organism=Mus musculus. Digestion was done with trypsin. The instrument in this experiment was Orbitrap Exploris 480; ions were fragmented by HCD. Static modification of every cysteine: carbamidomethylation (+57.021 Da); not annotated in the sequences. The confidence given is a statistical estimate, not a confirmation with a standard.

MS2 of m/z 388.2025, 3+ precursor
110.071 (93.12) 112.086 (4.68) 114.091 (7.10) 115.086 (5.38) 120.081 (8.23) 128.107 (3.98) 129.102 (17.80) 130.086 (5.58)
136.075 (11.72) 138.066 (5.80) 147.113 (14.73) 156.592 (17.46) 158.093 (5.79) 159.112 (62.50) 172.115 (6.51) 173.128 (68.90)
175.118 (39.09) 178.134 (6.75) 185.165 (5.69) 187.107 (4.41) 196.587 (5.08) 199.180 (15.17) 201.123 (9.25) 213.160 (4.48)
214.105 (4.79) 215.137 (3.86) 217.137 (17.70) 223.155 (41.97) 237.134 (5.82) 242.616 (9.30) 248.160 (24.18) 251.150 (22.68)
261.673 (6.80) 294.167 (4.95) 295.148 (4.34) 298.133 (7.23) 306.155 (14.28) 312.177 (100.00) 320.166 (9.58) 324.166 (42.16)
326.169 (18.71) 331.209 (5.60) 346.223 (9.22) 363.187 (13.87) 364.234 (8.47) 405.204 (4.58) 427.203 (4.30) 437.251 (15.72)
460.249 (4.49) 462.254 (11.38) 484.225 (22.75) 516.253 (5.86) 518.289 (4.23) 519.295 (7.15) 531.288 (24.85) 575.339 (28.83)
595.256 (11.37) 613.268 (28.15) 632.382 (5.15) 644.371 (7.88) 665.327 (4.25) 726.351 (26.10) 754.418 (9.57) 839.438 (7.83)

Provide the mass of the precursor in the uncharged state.
That works out to 1161.586 Da: (m/z − 1.00728) × 3.

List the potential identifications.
{"SVHIIEGDHR": "high"}

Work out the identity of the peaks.
y1 at 175.118; y2 at 312.177; y2++ at 156.592; y3 at 427.203; y3++ at 214.105; y4 at 484.225; y4++ at 242.616; y5 at 613.268; y6 at 726.351; y7 at 839.438; y8+++ at 326.169; b2 at 187.107; b3 at 324.166; b4 at 437.251; y1-NH3 at 158.093; y2-H2O at 294.167; y2-NH3 at 295.148; y5-H2O at 595.256; y5-H2O++ at 298.133; b3-H2O at 306.155; a2 at 159.112; internal-HI-CO at 223.155; internal-VH at 237.134; internal-HI at 251.150; internal-HII at 364.234; imm. H at 110.071; imm. R-NH3 at 112.086